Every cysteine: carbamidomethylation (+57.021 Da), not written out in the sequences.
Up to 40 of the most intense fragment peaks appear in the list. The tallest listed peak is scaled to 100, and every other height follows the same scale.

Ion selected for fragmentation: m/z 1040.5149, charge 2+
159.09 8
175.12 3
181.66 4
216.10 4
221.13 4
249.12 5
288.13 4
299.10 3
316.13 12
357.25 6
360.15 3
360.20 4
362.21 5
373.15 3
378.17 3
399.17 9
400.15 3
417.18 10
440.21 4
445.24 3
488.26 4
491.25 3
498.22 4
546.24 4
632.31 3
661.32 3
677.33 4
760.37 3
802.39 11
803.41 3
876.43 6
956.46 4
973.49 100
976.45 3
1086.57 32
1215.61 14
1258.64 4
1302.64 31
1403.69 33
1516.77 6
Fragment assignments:
175.12,y1 +R
360.20,y3 +AN
488.26,y4 +Q
876.43,y7 +GW[Dioxidation]L
973.49,y8 +P
1086.57,y9 +L
1215.61,y10 +E
1302.64,y11 +S
1403.69,y12 +T
1516.77,y13 +L
316.13,b2 +WE
417.18,b3 +T
677.33,b5 +FL
802.39,y6-NH3
956.46,y8-NH3
399.17,b3-H2O
546.24,b4-H2O
760.37,b6-H2O
976.45,b8-H2O
288.13,a2
221.13,int TF-CO
249.12,int TF
360.15,int ETF-H2O
362.21,int TFL
373.15,int PGW[Dioxidation]
378.17,int ETF
491.25,int ETFL
159.09,immonium W
Candidate peptides:
  WETFLTSELPGW[Dioxidation]LQANR | fairly confident
Modifications: dioxidation on W12
Share of listed intensity explained: 88%
From protein: Diacylglycerol acyltransferase/mycolyltransferase Ag85A (fbpA, P9WQP3)
Location: 140-156
Measured neutral mass: 2079.015 Da
Order not shown by the fragments: W1-E2, G11-L13, A15-N16

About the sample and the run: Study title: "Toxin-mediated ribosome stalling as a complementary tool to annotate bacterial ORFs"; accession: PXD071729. Source species: Mycobacterium tuberculosis H37Rv. The proteins were cleaved with trypsin. The spectra were recorded on Orbitrap Eclipse.